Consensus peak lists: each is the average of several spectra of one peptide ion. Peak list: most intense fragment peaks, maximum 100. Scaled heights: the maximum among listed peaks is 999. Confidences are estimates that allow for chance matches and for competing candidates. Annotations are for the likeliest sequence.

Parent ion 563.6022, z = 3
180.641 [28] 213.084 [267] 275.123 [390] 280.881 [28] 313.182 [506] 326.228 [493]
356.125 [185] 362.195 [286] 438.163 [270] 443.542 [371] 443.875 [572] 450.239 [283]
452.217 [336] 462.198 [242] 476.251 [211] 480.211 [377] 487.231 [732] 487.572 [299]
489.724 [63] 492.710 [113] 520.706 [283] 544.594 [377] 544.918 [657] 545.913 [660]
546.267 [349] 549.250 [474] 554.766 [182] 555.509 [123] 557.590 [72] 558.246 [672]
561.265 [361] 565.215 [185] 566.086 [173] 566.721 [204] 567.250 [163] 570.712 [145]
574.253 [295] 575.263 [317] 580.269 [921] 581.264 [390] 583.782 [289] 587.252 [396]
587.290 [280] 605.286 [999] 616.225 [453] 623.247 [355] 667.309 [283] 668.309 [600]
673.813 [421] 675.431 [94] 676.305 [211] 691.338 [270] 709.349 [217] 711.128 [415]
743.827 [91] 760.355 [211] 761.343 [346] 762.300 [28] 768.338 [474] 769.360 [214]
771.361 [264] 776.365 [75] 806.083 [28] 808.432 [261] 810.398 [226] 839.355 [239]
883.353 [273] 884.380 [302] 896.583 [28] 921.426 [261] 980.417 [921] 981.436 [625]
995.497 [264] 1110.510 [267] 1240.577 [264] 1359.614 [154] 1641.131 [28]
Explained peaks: 580.269: y4, 667.309: y5 +S, 768.338: y6 +T, 883.353: y7 +D, 980.417: y8 +P, 554.766: y9(2+) +K, 605.286: y10(2+) +T, 673.813: y11(2+) +H, 487.231: y12(3+) +L, 544.594: y14(3+) +GD, 480.211: b5, 581.264: b6 +T, 709.349: b7 +K, 921.426: b9 +PD, 1240.577: b12 +TSM, 462.198: b5-H2O, 691.338: b7-H2O, 452.217: b9-H2O(2+), 546.267: b11-H2O(2+), 1359.614: b13-H2O, 557.590: parent-H2O(3+), 487.572: y12(3+)+i, 981.436: y8+i
Candidate: GGDLHTKPDTSMHHR (high, 99%)
Modified residues: none
Theoretical neutral mass: 1687.7849 Da
Bond coverage: 11 of 14
Residues the ladder does not order: G2-D3, H13-R15

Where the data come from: Sample: Zea mays. Spectra were acquired by CID fragmentation.